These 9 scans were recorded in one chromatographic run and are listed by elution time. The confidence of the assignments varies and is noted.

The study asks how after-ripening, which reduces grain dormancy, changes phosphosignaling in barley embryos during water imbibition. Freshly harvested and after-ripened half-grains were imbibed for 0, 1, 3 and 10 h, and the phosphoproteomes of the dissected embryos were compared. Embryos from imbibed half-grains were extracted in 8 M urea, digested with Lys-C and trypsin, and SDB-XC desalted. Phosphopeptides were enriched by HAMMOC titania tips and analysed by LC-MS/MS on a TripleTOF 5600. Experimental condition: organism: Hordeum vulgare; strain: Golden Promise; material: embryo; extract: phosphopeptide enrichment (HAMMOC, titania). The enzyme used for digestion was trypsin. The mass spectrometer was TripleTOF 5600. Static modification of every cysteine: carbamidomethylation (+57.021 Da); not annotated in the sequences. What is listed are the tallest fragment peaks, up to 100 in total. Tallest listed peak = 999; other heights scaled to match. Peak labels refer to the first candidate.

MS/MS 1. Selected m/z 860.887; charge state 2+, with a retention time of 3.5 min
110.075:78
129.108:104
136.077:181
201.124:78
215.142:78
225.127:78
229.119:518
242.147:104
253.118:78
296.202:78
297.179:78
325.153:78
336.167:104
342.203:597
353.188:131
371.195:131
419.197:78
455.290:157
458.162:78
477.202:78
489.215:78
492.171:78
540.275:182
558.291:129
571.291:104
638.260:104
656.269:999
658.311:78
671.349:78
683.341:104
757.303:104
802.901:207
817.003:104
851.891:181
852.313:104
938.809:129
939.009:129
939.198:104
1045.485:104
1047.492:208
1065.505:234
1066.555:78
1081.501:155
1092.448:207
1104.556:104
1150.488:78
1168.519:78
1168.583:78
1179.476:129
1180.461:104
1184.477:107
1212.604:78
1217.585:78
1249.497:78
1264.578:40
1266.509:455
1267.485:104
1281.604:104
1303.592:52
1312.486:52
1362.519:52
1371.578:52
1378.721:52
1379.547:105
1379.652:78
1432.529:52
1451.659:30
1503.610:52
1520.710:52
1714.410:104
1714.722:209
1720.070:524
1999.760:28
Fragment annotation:
201.124	a2
229.119	b2
342.203	b3
455.290	b4
458.162	y4
558.291	y6-H3PO4
638.260	y6-H2O
656.269	y6
757.303	y7
851.891	precursor-H2O^2
1047.492	b10-H2O
1065.505	b10
1081.501	y11-H3PO4
1092.448	y10
1168.519	y12-H3PO4
1179.476	y11
1266.509	y12
1281.604	y13-H3PO4
Likeliest peptide: VELLSSSM[Oxidation]TTPTSS[Phospho]GK (low) / VELLSSSM[Oxidation]TTPTS[Phospho]SGK (low)

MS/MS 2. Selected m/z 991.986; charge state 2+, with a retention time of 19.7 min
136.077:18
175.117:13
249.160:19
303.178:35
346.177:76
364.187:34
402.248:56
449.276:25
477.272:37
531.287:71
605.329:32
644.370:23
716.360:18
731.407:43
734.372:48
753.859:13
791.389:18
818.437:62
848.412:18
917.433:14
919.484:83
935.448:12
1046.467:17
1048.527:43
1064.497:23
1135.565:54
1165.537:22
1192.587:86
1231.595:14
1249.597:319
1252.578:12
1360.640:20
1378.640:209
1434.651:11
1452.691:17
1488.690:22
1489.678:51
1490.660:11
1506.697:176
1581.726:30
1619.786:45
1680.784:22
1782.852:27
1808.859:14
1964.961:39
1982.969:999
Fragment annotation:
136.077	Imm-Y
175.117	y1
303.178	y2
346.177	b3-H2O
364.187	b3
402.248	y3
449.276	a4
477.272	b4
531.287	y4
605.329	b5
644.370	y5
716.360	b6-H2O
731.407	y6
734.372	b6
753.859	y14^2
791.389	b7
818.437	y7
848.412	b8
917.433	b9-H2O
919.484	y8
935.448	b9
1046.467	b10-H2O
1048.527	y9
1064.497	b10
1135.565	y10
1165.537	b11
1192.587	y11
1231.595	y12-H2O
1249.597	y12
1252.578	b12
1360.640	y13-H2O
1378.640	y13
1434.651	b14-H2O
1452.691	b14
1488.690	y14-H2O
1489.678	y14-NH3
1506.697	y14
1581.726	b15
1619.786	y15
1680.784	b16
1782.852	y16
1808.859	b17
1982.969	precursor
Likeliest peptide: VTYIQEGGSETSSLEVQR (high)
Modifications: none
Calculated monoisotopic mass: 1981.9593 Da
Backbone bonds with an ion: 16 of 17
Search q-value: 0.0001

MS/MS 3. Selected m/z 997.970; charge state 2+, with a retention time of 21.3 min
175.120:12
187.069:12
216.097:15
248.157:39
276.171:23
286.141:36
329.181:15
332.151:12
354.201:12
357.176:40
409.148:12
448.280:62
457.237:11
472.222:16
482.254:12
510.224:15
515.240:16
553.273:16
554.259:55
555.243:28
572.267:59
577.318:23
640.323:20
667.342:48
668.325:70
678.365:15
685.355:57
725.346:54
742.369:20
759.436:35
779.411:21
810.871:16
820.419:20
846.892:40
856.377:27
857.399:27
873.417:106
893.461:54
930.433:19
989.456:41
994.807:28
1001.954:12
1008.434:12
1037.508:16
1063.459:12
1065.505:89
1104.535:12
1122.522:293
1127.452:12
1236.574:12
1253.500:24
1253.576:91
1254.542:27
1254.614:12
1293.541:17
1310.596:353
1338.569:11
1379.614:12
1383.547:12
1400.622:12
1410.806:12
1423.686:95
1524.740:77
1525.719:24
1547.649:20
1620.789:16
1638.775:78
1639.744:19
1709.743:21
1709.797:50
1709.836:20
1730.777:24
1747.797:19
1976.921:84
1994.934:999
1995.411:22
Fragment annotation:
187.069	b2
216.097	internal-NT
248.157	y2
286.141	b3
329.181	a4
357.176	b4
448.280	y4
554.259	b6-H2O
555.243	b6-NH3
572.267	b6
577.318	y5
667.342	b7-H2O
668.325	b7-NH3
678.365	y6
685.355	b7
725.346	b8-NH3
742.369	b8
779.411	y7
810.871	y16-H2O^2
846.892	y17-NH3^2
856.377	b9-NH3
873.417	b9
893.461	y8
930.433	b10
989.456	precursor-NH3^2
1065.505	y10
1104.535	y11-H2O
1122.522	y11
1253.576	y12
1293.541	y13-NH3
1310.596	y13
1400.622	b15-H2O
1423.686	y14
1524.740	y15
1547.649	b16
1638.775	y16
1709.797	y17
1730.777	b18-NH3
1747.797	b18
1994.934	precursor
Likeliest peptide: DAVANTLGMGGDNTTETVTK (high)
Modifications: none
Calculated monoisotopic mass: 1993.9262 Da
Backbone bonds with an ion: 15 of 19
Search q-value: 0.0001

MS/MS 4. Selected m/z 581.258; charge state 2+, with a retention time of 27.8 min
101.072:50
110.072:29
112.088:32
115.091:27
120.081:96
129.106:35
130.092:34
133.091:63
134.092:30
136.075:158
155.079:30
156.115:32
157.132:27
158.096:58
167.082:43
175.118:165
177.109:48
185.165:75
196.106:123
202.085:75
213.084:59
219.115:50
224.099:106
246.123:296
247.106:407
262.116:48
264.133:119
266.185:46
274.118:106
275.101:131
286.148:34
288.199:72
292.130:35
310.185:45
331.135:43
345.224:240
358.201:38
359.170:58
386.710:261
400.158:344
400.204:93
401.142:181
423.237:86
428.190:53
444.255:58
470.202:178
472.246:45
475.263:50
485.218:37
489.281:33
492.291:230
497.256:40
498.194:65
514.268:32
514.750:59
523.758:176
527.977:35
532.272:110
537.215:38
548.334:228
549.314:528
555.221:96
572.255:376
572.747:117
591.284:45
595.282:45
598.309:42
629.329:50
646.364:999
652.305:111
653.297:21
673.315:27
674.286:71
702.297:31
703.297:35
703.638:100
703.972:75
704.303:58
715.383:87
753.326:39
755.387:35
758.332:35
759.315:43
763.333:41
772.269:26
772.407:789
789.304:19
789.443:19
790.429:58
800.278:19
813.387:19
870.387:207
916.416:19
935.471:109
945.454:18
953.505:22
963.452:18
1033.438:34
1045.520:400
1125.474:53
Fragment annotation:
101.072	a1
120.081	Imm-F
136.075	Imm-Y
155.079	internal-PG
175.118	y1
262.116	internal-GFG
264.133	a2
274.118	b2-H2O
275.101	b2-NH3
288.199	y2
292.130	b2
331.135	b3-H2O
345.224	y3
358.201	y7-H3PO4^2
359.170	internal-PGFG
386.710	y8-H3PO4^2
475.263	y4-NH3
492.291	y4
532.272	precursor-H3PO4^2
549.314	y5
572.255	precursor-H2O^2
572.747	precursor-NH3^2
629.329	y6-NH3
646.364	y6
715.383	y7-H3PO4
772.407	y8-H3PO4
800.278	b7-NH3
870.387	y8
935.471	y9-H3PO4
1033.438	y9
Likeliest peptide: QYGS[Phospho]PGFGLR (high)
Modifications: phosphorylation on S4
Calculated monoisotopic mass: 1160.5016 Da
Backbone bonds with an ion: 8 of 9
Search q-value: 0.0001

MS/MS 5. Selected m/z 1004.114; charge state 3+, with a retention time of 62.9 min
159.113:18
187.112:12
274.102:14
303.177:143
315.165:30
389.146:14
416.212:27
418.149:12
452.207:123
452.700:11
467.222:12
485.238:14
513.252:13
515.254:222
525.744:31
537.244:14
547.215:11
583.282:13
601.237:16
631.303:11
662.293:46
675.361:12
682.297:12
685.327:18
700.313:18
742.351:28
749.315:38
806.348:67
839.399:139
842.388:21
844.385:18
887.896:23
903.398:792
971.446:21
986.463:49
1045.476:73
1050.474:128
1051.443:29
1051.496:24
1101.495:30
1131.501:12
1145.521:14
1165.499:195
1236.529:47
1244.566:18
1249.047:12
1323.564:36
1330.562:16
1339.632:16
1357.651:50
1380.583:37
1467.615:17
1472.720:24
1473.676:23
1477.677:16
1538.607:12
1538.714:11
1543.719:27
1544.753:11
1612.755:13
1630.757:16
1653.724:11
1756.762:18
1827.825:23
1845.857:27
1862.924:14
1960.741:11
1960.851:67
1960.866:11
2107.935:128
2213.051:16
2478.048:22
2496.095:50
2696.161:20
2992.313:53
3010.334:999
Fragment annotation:
159.113	a2
274.102	internal-DAS
303.177	y2
315.165	b3
389.146	internal-PGSM[Oxidation]
416.212	b4
452.207	y8^2
485.238	b5-H2O
515.254	y4
525.744	y9^2
631.303	b6
662.293	y5
685.327	y6-CH4SO
700.313	b7-H3PO4
742.351	y7-CH4SO
749.315	y6
806.348	y7
839.399	y8-CH4SO
844.385	b16^2
887.896	b17^2
903.398	y8
971.446	precursor-H3PO4^3
986.463	y9-CH4SO
1045.476	b20-H2O^2
1050.474	y9
1101.495	y10-CH4SO
1131.501	b22^2
1145.521	b10
1165.499	y10
1236.529	y11
1244.566	b11
1323.564	y12
1339.632	b12-H2O
1357.651	b12
1380.583	y13
1467.615	y14
1543.719	b14
1612.755	b15-H2O
1630.757	b15
1756.762	b17-H2O
1827.825	b18-H2O
1845.857	b18
1960.866	b19
2107.935	b20
2213.051	y21
2478.048	b24-H2O
2496.095	b24
2696.161	y25
3010.334	precursor
Likeliest peptide: SVQTSQS[Phospho]PIHVLDASGSADFPGSM[Oxidation]PDQR (high)
Modifications: phosphorylation on S7 and oxidation on M24
Calculated monoisotopic mass: 3009.3175 Da
Backbone bonds with an ion: 19 of 27
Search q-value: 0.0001

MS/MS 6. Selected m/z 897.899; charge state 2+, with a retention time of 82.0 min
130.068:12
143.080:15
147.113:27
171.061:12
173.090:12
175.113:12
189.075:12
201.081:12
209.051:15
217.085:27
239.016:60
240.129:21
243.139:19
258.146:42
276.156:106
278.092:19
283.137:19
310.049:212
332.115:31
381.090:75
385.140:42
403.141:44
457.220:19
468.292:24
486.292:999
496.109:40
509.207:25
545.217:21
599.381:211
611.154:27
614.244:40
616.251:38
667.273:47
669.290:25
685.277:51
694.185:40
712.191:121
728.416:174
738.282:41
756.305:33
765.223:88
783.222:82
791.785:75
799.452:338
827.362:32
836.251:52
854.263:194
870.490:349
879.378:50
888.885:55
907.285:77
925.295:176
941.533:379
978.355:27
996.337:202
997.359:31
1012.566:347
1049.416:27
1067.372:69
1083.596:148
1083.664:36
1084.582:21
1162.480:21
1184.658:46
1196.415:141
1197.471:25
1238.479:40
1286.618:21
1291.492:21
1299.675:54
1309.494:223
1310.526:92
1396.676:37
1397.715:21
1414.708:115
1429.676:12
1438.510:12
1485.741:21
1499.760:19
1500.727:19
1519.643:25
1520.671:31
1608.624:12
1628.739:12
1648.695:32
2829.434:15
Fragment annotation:
243.139	b2
599.381	y6
616.251	b5
685.277	b6-H3PO4
728.416	y7
756.305	b7-H3PO4
765.223	b6-H2O
799.452	y8
827.362	b8-H3PO4
870.490	y9
888.885	precursor-H2O^2
941.533	y10
978.355	b9-H2O
996.337	b9
1012.566	y11
1049.416	b10-H2O
1067.372	b10
1196.415	b11
Likeliest peptide: IEDEES[Phospho]AAAAEAAKPGR (high)
Modifications: phosphorylation on S6
Calculated monoisotopic mass: 1793.7833 Da
Backbone bonds with an ion: 8 of 16
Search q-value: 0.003

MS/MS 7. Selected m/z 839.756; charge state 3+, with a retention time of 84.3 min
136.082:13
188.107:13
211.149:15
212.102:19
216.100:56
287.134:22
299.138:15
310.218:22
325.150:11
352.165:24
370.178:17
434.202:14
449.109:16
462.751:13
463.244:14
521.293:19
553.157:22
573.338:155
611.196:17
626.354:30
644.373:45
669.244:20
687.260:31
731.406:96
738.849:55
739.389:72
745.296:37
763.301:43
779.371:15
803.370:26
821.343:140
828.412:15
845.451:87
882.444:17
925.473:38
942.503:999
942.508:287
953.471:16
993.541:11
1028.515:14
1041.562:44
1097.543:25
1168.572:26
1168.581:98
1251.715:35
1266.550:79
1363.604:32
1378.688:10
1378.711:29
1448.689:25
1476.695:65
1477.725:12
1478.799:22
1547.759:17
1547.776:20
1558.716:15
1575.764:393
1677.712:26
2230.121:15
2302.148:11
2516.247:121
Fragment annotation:
212.102	internal-PN
216.100	b2
287.134	b3
299.138	internal-PNS
434.202	b4
462.751	y9-H2O^2
463.244	y9-NH3^2
521.293	y10^2
573.338	y5
626.354	y12^2
644.373	y6
731.406	y7
738.849	b14^2
739.389	b15-H3PO4^2
779.371	b15-H2O^2
828.412	y8-NH3
845.451	y8
925.473	y9-NH3
942.503	y9
993.541	y20-H3PO4^2
1028.515	b10
1041.562	y10
1097.543	b11-H3PO4
1168.572	b12-H3PO4
1251.715	y12
1266.550	b12
1363.604	b13
1378.711	b14-H3PO4
1448.689	a14
1476.695	b14
1547.759	a15
1558.716	b15-NH3
1575.764	b15
2302.148	y22
Likeliest peptide: NTAFSSLVAHS[Phospho]APLVPNSAPLTSR (medium) / NTAFS[Phospho]SLVAHSAPLVPNSAPLTSR (very low) / NTAFSS[Phospho]LVAHSAPLVPNSAPLTSR (very low)

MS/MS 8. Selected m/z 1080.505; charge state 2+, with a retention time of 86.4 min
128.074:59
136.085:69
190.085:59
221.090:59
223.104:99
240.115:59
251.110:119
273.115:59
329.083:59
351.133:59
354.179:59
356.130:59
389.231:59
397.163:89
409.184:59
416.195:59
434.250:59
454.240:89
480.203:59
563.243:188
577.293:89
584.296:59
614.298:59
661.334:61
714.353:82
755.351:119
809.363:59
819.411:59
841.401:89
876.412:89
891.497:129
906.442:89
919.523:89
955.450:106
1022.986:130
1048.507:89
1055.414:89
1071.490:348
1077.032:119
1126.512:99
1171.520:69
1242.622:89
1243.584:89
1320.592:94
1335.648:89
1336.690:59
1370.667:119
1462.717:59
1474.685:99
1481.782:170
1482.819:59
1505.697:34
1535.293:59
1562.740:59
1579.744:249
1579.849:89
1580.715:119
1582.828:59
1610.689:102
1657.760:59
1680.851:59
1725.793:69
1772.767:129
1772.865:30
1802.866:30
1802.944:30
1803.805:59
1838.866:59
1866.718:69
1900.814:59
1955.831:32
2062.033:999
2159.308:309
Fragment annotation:
223.104	a2
480.203	b5
563.243	b6-H2O
755.351	y6
876.412	y15^2
891.497	y8-H3PO4
955.450	y17^2
1071.490	precursor-H2O^2
1126.512	y9
1171.520	b11
1474.685	b14-H2O
1481.782	y13-H3PO4
1562.740	y13-NH3
1579.744	y13
1582.828	y14-H3PO4
1772.767	b16
1802.866	b17-H3PO4
1838.866	y16
1900.814	b17
Likeliest peptide: SYASATPNLEHSFSS[Phospho]IQLK (low) / SYASATPNLEHSFS[Phospho]SIQLK (very low) / SYASATPNLEHS[Phospho]FSSIQLK (very low)

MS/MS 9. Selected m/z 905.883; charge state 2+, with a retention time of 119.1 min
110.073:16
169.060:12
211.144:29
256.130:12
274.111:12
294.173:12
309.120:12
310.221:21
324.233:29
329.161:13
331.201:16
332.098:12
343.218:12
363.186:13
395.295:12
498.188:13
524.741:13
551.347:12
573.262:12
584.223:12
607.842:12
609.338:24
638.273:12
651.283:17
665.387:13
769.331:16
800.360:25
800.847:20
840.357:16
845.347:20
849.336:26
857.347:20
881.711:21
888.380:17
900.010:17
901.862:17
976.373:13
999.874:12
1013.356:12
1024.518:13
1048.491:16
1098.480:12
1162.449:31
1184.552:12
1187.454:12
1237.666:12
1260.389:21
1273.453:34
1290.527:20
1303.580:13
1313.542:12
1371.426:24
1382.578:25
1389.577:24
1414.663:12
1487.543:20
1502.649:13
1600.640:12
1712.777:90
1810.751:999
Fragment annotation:
211.144	b2
324.233	b3
331.201	y3
498.188	y4
551.347	b5
665.387	b6
800.360	y14-H3PO4^2
849.336	y14^2
1162.449	y10-H3PO4
1260.389	y10
1313.542	b11
1371.426	y11-NH3
1382.578	b12-H3PO4
1389.577	y12-H3PO4
1487.543	y12
1502.649	y13-H3PO4
1600.640	y13
1810.751	precursor
Likeliest peptide: IPLVQNDEDCES[Phospho]PSK (fairly high) / IPLVQNDEDCESPS[Phospho]K (very low)
Modifications: phosphorylation on S12
Calculated monoisotopic mass: 1809.7492 Da
Backbone bonds with an ion: 7 of 14
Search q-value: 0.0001